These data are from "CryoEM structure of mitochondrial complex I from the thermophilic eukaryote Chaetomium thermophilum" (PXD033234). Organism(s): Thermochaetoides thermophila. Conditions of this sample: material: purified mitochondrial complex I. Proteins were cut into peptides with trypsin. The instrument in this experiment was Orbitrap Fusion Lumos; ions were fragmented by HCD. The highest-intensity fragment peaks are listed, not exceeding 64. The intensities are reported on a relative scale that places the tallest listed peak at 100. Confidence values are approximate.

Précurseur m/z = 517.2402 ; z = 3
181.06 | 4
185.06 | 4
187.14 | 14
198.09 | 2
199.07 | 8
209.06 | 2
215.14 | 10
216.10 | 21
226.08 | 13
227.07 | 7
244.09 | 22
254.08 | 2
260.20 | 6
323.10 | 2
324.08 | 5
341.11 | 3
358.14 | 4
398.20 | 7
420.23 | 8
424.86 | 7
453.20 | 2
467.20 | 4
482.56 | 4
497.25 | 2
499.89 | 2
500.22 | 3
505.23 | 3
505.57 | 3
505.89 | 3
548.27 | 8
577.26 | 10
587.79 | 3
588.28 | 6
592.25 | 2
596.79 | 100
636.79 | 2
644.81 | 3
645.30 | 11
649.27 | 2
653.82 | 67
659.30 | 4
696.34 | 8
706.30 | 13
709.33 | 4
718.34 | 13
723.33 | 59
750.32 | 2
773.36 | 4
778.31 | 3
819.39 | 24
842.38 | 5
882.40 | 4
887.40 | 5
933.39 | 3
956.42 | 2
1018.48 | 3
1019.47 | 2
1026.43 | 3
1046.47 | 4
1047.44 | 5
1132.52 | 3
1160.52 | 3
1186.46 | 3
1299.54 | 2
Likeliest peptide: NENPGRGEFEC[Carbamidomethyl]LK
Assignment confidence: firm
Competing matches: nothing close
Molecular formula: C64H100N20O23S; Calculated mass: 1548.6991 Da; Precursor error: -0.2 ppm; Backbone bonds with an ion: 8 of 12; Organism: Chaetomium thermophilum
Marked peaks:
216.10 → a2
226.08 → b2-H2O
227.07 → b2-NH3
244.09 → b2
260.20 → y2
341.11 → b3-NH3
358.14 → b3
398.20 → y10+++
420.23 → y3
497.25 → int. PGRGE
548.27 → y9++
587.79 → y10-H2O++
588.28 → y10-NH3++
596.79 → y10++
644.81 → y11-H2O++
645.30 → y11-NH3++
653.82 → y11++
696.34 → y5
709.33 → y12-H2O++
718.34 → y12++
882.40 → y7